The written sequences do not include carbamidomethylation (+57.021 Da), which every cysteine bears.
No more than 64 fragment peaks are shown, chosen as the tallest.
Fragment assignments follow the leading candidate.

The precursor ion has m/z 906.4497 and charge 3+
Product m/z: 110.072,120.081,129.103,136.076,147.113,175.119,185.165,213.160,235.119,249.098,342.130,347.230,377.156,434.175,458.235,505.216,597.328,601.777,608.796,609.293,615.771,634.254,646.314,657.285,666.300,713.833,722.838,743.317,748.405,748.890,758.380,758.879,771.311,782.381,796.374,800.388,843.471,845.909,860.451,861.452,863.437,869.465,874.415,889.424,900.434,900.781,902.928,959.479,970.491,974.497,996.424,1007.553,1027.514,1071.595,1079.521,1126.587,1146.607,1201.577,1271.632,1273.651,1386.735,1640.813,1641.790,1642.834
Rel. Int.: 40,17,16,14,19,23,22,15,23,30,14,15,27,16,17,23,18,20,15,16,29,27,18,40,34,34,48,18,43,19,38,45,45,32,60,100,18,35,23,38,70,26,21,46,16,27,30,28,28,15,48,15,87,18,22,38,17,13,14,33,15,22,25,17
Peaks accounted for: y1 at 147.113; y4 at 458.235; y8 at 800.388; y10 at 970.491; y11 at 1027.514; y12 at 1126.587; y13 at 1273.651; y14 at 1386.735; y17^2 at 861.452; b2 at 249.098; b3 at 377.156; b4 at 434.175; b5 at 505.216; b6 at 634.254; b7 at 771.311; b9 at 996.424; b11^2 at 615.771; b12^2 at 666.300; b13^2 at 722.838; b14^2 at 796.374; b15^2 at 845.909; b16^2 at 874.415; b17^2 at 902.928; b18^2 at 959.479; y1-H2O at 129.103; y8-H2O at 782.381; b12-H2O^2 at 657.285; b13-H2O^2 at 713.833; a7 at 743.317; prec-H2O^3 at 900.434; int HP at 235.119; imm H at 110.072; imm F at 120.081
Assignment: (pyro)-QHQGAEHPQPHTLFVGGLPASSHSSK
Estimated probability: 99%
PTMs: cyclisation to pyroglutamate on the N-terminus; Formula: C119H177N37O37; Theoretical neutral mass: 2716.3106 Da; Precursor mass error: +6.1 ppm; Share of listed intensity explained: 61%; Order not fixed by the main ion series: Q1-H2, P8-Q9, P10-H11, P19-S22, H23-S25

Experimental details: The sample derives from Homo sapiens. Conditions of this sample: material: cell line; strain: KURAMOCHI. Proteolysis: trypsin. Precursor fragmentation: HCD.